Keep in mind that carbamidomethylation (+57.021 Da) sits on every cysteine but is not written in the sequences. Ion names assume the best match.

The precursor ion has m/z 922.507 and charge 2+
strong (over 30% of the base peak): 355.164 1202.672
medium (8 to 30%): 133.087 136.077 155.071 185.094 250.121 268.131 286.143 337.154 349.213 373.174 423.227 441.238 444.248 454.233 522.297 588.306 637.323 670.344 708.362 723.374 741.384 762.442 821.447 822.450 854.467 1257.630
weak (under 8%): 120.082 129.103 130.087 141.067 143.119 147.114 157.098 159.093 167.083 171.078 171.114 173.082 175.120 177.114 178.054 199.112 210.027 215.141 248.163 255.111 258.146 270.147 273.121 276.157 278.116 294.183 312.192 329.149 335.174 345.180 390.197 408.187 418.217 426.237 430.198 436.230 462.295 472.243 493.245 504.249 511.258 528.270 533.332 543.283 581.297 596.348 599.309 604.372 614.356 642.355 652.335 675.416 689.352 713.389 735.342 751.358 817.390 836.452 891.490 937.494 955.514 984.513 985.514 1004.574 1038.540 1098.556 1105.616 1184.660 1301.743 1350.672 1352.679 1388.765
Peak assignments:
y1 +K	147.114
y2 +T	248.163
y3 +T	349.213
y4 +I	462.295
y5 +A	533.332
y6 +A	604.372
y7 +A	675.416
y8 +S	762.442
y9 +E	891.490
y10 +L	1004.574
y11 +T	1105.616
y12 +P	1202.672
y13 +V	1301.743
y14 +S	1388.765
b2 +GI	171.114
b6	543.283
b7 +V	642.355
y1-H2O	129.103
y1-NH3	130.087
y12-H2O	1184.660
b9-H2O	822.450
a2	143.119
a7	614.356
PST-H2O internal	268.131
PST internal	286.143
PTL-H2O internal	294.183
PTL internal	312.192
PSTS internal	373.174
PTLE internal	441.238
PSTSV internal	472.243
PTLES internal	528.270
PTLESA internal	599.309
Top candidate: GIPSTSVPTLESAAAITTK
ID confidence: 0.99
Mods: none
Molecular formula: C80H138N20O29
Share of listed intensity explained: 40%
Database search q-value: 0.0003
Residues the ladder does not order: G1-I2, P3-T5

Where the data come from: The sample comes from Homo sapiens. Proximity-labelling proteomics to find proteins interacting with the Kv1.3 potassium channel in Jurkat T cells. TurboID was fused to the N or C terminus of Kv1.3, or to a C-terminal fusion lacking the PDZ-binding motif, and stably expressed. Biotinylated proteins (streptavidin pull-down) and whole-cell proteomes were compared with untransduced control cells (n=3 per group). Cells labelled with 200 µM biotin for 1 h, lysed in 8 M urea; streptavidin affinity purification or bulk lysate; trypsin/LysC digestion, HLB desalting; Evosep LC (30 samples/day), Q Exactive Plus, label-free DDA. Recorded for this sample: strain: Jurkat clone E6-1; material: cells; medium: RPMI-1640 with 10% FBS. Protein digestion was performed with trypsin. Fragments with a clear isotope pattern were recalculated as singly charged ions.